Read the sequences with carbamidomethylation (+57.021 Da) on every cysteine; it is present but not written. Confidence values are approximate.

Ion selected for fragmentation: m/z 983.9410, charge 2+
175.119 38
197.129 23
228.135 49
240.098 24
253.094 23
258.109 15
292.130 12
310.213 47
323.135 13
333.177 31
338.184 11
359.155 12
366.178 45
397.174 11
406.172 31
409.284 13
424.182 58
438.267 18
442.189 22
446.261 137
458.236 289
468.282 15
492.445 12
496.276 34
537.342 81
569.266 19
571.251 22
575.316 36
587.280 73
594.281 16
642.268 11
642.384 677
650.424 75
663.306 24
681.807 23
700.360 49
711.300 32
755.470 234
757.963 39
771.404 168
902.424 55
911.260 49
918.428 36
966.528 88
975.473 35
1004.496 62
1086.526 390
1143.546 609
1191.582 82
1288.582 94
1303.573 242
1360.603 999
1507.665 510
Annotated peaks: 175.12 = y1 +R, 458.24 = y4 +PAD, 587.28 = y5 +E, 700.36 = y6 +L, 771.40 = y7 +A, 1086.53 = y10 +PSM, 1143.55 = y11 +G, 1303.57 = y12 +C, 1360.60 = y13 +G, 1507.67 = y14 +F, 258.11 = b2 +EQ, 359.16 = b3 +T, 569.27 = y5-H2O, 240.10 = b2-H2O, 442.19 = b4-H2O
Rank 1: EQTTFGCGPSMALEPADR
How sure: 99%
Modifications: only the fixed ones
Theoretical neutral mass: 1965.8561 Da
Error: +5.8 ppm
Share of listed intensity explained: 60%
Protein's organism: Toxoplasma gondii

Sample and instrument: The study's record names Homo sapiens and Toxoplasma gondii RH. Sample details: strain: RH AP2XII-1 mAID / AP2XI-2 mAID; material: infected human foreskin fibroblast cells; genotype: AP2XII-1 and AP2XI-2 conditional double knockdown (auxin-inducible degron); treatment: indole-3-acetic acid (AP2 depletion); time: 48 h; medium: DMEM with 10% fetal bovine serum. Protein digestion was performed with trypsin. Which instrument? Q Exactive HF.